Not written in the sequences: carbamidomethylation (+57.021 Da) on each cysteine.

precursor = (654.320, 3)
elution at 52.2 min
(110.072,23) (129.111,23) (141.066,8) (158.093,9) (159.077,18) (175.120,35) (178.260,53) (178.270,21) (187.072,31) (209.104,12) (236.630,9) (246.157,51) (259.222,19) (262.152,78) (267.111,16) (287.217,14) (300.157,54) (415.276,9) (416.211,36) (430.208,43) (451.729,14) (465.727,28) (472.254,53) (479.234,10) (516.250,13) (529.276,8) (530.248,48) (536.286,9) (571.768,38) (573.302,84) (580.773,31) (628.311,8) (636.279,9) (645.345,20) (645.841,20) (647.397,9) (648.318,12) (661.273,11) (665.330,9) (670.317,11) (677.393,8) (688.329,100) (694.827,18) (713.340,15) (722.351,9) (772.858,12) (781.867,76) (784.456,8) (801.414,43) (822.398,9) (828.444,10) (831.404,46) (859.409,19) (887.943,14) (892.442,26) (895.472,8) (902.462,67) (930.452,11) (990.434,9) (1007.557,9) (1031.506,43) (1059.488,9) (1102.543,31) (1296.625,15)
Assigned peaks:
m/z 110.072: Imm-H
m/z 158.093: y_1-NH3
m/z 159.077: a_2
m/z 175.120: y_1
m/z 187.072: b_2
m/z 209.104: int HA
m/z 236.630: y_4²⁺
m/z 246.157: y_2
m/z 267.111: int HE
m/z 300.157: b_3
m/z 430.208: b_8²⁺
m/z 465.727: b_9²⁺
m/z 472.254: y_4
m/z 530.248: b_10²⁺
m/z 536.286: b_5
m/z 571.768: b_11-H2O²⁺
m/z 573.302: y_5
m/z 580.773: b_11²⁺
m/z 628.311: b_12-H2O²⁺
m/z 648.318: p-H2O³⁺
m/z 665.330: b_6
m/z 670.317: y_6-H2O
m/z 688.329: y_6
m/z 694.827: b_13²⁺
m/z 713.340: y_13²⁺
m/z 722.351: b_7
m/z 772.858: y_14-H2O²⁺
m/z 781.867: y_14²⁺
m/z 801.414: y_7
m/z 822.398: y_15-H2O²⁺
m/z 831.404: y_15²⁺
m/z 859.409: b_8
m/z 887.943: y_16²⁺
m/z 902.462: y_8
m/z 930.452: b_9
m/z 1031.506: y_9
m/z 1059.488: b_10
m/z 1102.543: y_10
m/z 1296.625: y_12
Possible identities: {"GEIVHEGHAETLDTPEAR": "very high"}
Theoretical neutral mass: 1959.9286 Da; Matched intensity: 72%; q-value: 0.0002; Source protein: Probable urea or short-chain amide ABC transporter, ATP-binding protein (RHE_CH03312, Q2K510); Location: 209-226; Species: Rhizobium etli

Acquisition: Organism of origin: Rhizobium etli CFN 42. Sample conditions: strain: CFN42; material: bacteroids from root nodules; setting: symbiosis with Phaseolus vulgaris; time: 18 days post-inoculation. The protease here was trypsin. Spectra were recorded on LTQ using HCD fragmentation.